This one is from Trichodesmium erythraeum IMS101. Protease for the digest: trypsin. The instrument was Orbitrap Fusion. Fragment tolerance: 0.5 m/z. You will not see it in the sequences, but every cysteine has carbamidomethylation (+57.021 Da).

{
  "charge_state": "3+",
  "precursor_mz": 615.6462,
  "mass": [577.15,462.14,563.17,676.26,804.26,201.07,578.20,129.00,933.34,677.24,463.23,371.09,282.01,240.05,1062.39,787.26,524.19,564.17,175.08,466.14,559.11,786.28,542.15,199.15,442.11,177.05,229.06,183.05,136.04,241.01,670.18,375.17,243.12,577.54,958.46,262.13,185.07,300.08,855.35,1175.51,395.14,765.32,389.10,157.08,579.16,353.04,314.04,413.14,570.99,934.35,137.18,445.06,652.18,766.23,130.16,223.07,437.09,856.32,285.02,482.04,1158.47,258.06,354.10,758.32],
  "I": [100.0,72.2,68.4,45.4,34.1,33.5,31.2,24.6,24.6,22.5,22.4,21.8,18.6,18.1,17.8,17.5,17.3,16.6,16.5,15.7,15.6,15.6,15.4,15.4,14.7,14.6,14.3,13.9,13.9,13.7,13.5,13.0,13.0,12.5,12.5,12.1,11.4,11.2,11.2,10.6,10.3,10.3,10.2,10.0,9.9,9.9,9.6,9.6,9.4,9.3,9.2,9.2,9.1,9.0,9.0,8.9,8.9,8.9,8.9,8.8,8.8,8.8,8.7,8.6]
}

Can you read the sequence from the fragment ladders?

The precursor ion (m/z 615.6462, charge 3+) has a neutral mass of 1843.917 Da.

Starting from water plus a proton (19.018), the y series reads from the C-terminus:
y1 175.08: +156.06 = R
y2 262.13: +87.05 = S
y3 375.17: +113.04 = L/I
y4 462.14: +86.97 = S
y5 577.15: +115.01 = D
y6 676.26: +99.11 = V
y7 804.26: +128.00 = K/Q
y8 933.34: +129.08 = E
y9 1062.39: +129.05 = E
y10 1175.51: +113.12 = L/I
Remainder from the last y ion to MH+: 669.41 = residues left unassigned

Stepping through the b ions from the N-terminus, beginning from a proton (1.007):
b2 229.06: +228.05 = a gap that could be D + L/I, or E + V, or M + P, or N + N
b3 300.08: +71.02 = A
b4 413.14: +113.06 = L/I
b5 542.15: +129.01 = E
b6 670.18: +128.03 = K/Q

Combined: {228.05}ALE(K/Q)LEE(K/Q)VDSLSR. These steps give only the mass of each gap. L is written for L/I.

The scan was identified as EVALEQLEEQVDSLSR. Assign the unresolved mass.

228.05 Da is EV, whose residues add up to 228.111.
Its calculated mass is 1843.916 Da, and the precursor gives 1843.917.

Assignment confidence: 99%
Peak annotations:
y1: 175.08
a2: 201.07
b2: 229.06
y2: 262.13
b3-H2O: 282.01
b3: 300.08
y3: 375.17
b4-H2O: 395.14
b4: 413.14
y4: 462.14
y4 isotope: 463.23
b5-H2O: 524.19
b5: 542.15
y5: 577.15
y11^2+ or b6-H2O: 652.18
b6: 670.18
y6: 676.26
y6 isotope: 677.24
b7-H2O: 765.32
y7-H2O: 786.28
y7-NH3: 787.26
y7: 804.26
y8: 933.34
y8 isotope: 934.35
y9: 1062.39
y10-NH3: 1158.47
y10: 1175.51